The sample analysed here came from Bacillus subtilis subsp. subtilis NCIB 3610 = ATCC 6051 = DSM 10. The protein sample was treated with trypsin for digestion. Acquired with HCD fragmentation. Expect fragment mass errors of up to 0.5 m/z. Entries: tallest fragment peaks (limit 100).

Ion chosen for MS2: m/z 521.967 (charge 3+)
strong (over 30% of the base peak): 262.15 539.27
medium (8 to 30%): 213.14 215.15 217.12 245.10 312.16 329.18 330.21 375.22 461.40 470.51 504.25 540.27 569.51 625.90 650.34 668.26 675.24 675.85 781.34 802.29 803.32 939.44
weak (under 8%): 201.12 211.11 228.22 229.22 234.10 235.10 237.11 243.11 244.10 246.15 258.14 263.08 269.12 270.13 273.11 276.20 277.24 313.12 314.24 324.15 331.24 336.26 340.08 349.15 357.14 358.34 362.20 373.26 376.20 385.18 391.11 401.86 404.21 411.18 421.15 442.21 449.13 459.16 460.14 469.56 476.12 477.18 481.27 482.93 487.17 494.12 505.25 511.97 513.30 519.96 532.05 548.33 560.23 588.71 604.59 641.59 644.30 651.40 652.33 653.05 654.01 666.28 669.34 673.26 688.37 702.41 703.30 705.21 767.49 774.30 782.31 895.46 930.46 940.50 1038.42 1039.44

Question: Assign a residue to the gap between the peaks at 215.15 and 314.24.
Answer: The peaks are 99.09 apart, matching valine (V) with residue mass 99.07.

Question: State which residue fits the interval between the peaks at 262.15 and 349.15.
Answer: The step is 87.00; serine (S) has residue mass 87.03 and matches it.

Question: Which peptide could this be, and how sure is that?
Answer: TLVLVVHPNIESSR
Probability correct: 0.99
Other contenders: none in contention

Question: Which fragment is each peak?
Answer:
b2: 215.15
y2-NH3: 245.10
y2: 262.15
b3: 314.24
y3: 349.15
y8-H2O++: 461.40
y8++: 470.51
y10++: 569.51
y11++: 625.90
y12++: 675.24
y6-NH3: 688.37
y7: 802.29
y7 isotope: 803.32
y8: 939.44
y8 isotope: 940.50

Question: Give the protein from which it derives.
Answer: Uncharacterized NAD(P)H oxidoreductase YdeQ (ydeQ, P96674), residues 6 to 19.

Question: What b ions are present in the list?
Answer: b2 and b3.